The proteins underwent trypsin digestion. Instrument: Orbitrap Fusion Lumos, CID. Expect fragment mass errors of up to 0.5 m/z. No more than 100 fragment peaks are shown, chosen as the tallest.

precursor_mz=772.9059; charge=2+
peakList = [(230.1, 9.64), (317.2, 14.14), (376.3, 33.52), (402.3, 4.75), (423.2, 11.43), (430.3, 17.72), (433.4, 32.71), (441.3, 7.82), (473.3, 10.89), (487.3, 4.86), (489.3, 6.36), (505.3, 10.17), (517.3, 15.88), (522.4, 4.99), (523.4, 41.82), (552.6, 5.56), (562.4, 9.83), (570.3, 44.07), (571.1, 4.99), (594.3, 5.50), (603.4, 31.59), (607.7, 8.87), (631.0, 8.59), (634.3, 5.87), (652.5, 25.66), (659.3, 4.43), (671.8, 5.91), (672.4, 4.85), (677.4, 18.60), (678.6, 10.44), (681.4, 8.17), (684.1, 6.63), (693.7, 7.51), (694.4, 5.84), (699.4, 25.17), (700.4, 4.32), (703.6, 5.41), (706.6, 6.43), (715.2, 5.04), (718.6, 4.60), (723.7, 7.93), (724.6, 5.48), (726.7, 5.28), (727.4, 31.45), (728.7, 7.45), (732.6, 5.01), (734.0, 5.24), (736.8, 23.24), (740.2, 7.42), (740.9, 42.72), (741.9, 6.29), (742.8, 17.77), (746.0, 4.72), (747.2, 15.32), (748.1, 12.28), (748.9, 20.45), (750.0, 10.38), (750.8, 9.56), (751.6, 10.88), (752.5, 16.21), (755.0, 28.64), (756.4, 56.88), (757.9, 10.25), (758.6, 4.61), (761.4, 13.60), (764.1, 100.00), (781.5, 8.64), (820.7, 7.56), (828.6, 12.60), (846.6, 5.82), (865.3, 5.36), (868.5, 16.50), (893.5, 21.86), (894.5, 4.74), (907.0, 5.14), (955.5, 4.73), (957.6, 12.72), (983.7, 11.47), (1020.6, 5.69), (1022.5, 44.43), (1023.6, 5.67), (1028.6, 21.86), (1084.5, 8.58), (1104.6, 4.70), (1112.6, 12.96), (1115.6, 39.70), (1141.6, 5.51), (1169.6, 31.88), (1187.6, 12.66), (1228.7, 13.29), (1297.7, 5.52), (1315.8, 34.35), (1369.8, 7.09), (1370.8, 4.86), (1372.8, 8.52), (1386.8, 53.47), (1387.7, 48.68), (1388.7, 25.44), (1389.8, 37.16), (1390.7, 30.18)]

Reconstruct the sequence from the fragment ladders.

Precursor neutral mass is 1543.797 Da (m/z 772.9059, charge state 2+).

The y series is read from the C-terminus and starts from water plus a proton (19.018):
y1 376.3: +357.3 = K(+229.16)
y2 523.4: +147.1 = F
y3 652.5: +129.1 = E
y4 781.5: +129.0 = E
y5 868.5: +87.0 = S
y6 1028.6: +160.1 = C(+57.02)
y7 1115.6: +87.0 = S
y8 1228.7: +113.1 = L/I
Spacing between the final y ion and MH+: 316.1 = S with the terminal +229.16

b series, N-terminal end first, starting from the mass of a proton (1.007):
b1 317.2: +316.2 = S with the terminal +229.16
b2 430.3: +113.1 = L/I
b3 517.3: +87.0 = S
b4 677.4: +160.1 = C(+57.02)
b6 893.5: +216.1 = possibly D + T, or E + S (order not shown)
b7 1022.5: +129.0 = E
b8 1169.6: +147.1 = F
End of the b ladder to MH+ - H2O: 357.2 = K(+229.16)

Record: peptide [TMT6plex]-SLSC[Carbamidomethyl]SEEFK[TMT6plex], matched; mass 1543.796 Da, calculated. Note that the steps do not separate L from I.

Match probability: 99%
Annotated peaks: prec-H2O²⁺ (764.1), b7 (1022.5), y2 (523.4), y7 (1115.6), y1 (376.3), b8 (1169.6), y3 (652.5), b6 (893.5), y6 (1028.6), b4 (677.4), b2 (430.3), y5 (868.5), b3 (517.3), b1 (317.2), y8 (1228.7), b4+i (678.6), y2-H2O (505.3), y4 (781.5), a3 (489.3), y3-H2O (634.3), b7+i (1023.6), a8 (1141.6), a2 (402.3), b6+i (894.5), b4-H2O (659.3)